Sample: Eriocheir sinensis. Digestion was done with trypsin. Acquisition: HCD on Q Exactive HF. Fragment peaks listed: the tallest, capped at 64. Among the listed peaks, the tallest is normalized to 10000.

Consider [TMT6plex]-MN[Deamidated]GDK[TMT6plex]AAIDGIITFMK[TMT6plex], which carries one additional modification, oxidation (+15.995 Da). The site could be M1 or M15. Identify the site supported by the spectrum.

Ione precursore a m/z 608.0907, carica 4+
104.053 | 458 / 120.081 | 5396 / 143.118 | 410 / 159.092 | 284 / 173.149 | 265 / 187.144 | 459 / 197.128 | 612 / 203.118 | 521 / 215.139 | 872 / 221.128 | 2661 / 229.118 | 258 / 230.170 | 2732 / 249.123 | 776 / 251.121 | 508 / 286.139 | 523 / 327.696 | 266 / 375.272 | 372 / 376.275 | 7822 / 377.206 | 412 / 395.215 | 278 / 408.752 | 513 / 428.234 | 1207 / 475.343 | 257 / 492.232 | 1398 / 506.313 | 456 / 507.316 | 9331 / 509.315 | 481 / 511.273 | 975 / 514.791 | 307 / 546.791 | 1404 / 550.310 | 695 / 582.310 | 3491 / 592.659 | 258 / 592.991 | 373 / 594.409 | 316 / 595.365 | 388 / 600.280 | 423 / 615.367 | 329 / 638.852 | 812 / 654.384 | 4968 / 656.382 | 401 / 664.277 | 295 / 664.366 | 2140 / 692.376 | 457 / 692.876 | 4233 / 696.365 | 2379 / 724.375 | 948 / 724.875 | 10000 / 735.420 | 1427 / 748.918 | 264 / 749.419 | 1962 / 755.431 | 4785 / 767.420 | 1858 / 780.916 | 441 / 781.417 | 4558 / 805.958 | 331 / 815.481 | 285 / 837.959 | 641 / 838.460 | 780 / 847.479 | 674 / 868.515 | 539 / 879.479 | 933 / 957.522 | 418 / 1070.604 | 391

The site of modification is M1; the peptide is [TMT6plex]-M[Oxidation]N[Deamidated]GDK[TMT6plex]AAIDGIITFMK[TMT6plex]. Agreement with y2 at 507.316, y3 at 654.384 and b10++ at 724.875 is found for M1 but not for M15.

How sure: 0.99
Interpreted peaks:
104.05 → M immonium
120.08 → F immonium
187.14 → internal-IT-CO
197.13 → internal-IT-H2O
215.14 → internal-IT
221.13 → internal-TF-CO
229.12 → internal-ID
230.17 → whole tag
249.12 → internal-TF
286.14 → internal-IDG
327.70 → y3++
376.28 → y1
377.21 → b1
428.23 → b2-CH4SO
492.23 → b2
507.32 → y2
511.27 → b5++
546.79 → b6++
582.31 → b7++
600.28 → b4-CH4SO
615.37 → internal-DK[TMT6plex]AA
638.85 → b8++
654.38 → y3
664.28 → b4
696.37 → b9++
724.88 → b10++
755.43 → y4
781.42 → b11++
837.96 → b12++
838.46 → b12++ isotope
868.52 → y5
879.48 → b13-H2O++